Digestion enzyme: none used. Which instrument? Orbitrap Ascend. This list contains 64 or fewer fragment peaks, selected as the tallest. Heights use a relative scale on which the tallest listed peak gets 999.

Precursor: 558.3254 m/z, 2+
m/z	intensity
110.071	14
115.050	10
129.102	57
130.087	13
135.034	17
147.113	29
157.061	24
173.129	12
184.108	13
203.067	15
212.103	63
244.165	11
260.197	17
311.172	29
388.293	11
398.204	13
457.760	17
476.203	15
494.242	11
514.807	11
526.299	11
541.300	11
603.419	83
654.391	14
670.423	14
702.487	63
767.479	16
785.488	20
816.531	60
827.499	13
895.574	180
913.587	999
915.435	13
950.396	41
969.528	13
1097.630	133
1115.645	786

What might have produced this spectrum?
#1 SDPNVSKKLK - 99%

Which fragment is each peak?
129.102 y1-H2O, 130.087 y1-NH3, 147.113 y1, 184.108 int PN-CO, 203.067 b2, 212.103 int PN, 260.197 y2, 311.172 int PNV, 388.293 y3, 398.204 int PNVS, 514.807 y9++, 526.299 int PNVSK, 603.419 y5, 654.391 int PNVSKK, 702.487 y6, 816.531 y7, 895.574 y8-H2O, 913.587 y8, 1115.645 prec